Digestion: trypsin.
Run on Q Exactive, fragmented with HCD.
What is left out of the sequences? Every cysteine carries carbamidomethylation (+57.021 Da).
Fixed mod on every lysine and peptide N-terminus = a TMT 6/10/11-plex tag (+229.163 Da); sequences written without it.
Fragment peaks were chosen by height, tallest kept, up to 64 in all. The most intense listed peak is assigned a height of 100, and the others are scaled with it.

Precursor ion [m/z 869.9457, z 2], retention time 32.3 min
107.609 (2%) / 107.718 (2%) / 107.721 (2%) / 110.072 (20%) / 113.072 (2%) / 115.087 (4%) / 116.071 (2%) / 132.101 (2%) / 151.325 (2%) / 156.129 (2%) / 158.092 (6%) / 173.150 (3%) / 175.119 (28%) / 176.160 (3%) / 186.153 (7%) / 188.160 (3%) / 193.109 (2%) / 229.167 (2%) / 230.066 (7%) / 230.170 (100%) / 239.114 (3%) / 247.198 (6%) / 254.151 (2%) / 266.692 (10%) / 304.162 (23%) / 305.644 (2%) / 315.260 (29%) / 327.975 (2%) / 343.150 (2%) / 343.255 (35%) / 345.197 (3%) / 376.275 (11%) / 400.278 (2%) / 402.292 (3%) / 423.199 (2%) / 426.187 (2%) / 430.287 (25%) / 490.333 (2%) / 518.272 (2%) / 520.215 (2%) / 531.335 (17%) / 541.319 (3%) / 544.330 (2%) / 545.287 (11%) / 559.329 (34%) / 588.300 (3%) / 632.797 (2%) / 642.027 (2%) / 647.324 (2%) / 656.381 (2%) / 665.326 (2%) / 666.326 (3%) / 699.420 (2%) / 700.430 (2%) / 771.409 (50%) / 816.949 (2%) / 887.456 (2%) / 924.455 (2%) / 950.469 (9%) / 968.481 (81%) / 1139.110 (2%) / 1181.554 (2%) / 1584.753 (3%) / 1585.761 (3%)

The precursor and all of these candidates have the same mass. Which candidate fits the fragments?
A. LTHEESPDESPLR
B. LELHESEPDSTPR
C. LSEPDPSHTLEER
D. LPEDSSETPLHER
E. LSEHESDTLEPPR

The peptide is LSEPDPSHTLEER (C). b and y ion matches: 2 for A, 2 for B, 8 for C, 5 for D and 4 for E.

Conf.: very high
Annotated peaks:
- 230.170: whole tag
- 968.481: y(8)
- 771.409: b(5)
- 343.255: b(1)
- 559.329: b(3)
- 315.260: a(1)
- 175.119: y(1)
- 430.287: b(2)
- 304.162: y(2)
- 110.072: immonium H
- 531.335: a(3)
- 950.469: y(8)-H2O
- 158.092: y(1)-NH3
- 402.292: a(2)
- 541.319: b(3)-H2O
- 239.114: internal HT
- 588.300: b(9)-H2O^2
- 423.199: internal PSHT
- 665.326: internal PSHTLE
- 656.381: b(4)